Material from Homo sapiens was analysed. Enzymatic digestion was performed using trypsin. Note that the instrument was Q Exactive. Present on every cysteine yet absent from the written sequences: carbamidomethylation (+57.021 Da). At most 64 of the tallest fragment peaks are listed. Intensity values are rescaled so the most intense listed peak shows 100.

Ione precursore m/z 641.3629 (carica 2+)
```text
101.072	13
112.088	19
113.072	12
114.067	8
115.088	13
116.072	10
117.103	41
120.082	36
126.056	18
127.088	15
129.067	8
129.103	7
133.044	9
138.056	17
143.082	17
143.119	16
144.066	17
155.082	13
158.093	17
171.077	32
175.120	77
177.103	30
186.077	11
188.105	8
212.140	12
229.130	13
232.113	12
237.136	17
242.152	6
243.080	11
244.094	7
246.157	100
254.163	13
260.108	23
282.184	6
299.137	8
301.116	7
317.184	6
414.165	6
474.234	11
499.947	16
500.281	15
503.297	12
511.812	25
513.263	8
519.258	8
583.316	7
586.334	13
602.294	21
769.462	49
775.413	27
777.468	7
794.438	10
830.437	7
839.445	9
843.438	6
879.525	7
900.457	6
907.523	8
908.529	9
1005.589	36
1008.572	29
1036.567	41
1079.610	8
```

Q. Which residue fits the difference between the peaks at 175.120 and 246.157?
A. A difference of 71.037 is observed; it matches alanine (A), residue mass 71.037.

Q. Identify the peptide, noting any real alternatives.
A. VCPRPLALEAR [0.99]

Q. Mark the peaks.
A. 246.157: y2, 175.120: y1, 769.462: y7, 1036.567: b9, 1005.589: y9-NH3, 1008.572: a9, 511.812: y9++, 260.108: b2, 112.088: imm(R-NH3), 158.093: y1-NH3, 229.130: y2-NH3, 254.163: internal-PR, 503.297: y9-NH3++, 232.113: a2, 794.438: b7, 133.044: imm(C(cam)), 908.529: y8-NH3, 513.263: b4, 907.523: b8, 879.525: a8, 583.316: y10-NH3++, 282.184: internal-PLA

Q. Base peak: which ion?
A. m/z 246.157, ion y2, the last 2 residues (AR), charge 1+.

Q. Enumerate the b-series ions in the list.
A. b2, b4, b7, b8 and b9.

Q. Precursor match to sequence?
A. Since the calculated m/z is 641.3584, the error works out to +7.0 ppm.

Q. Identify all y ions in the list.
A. y1, y2, y7 and y9.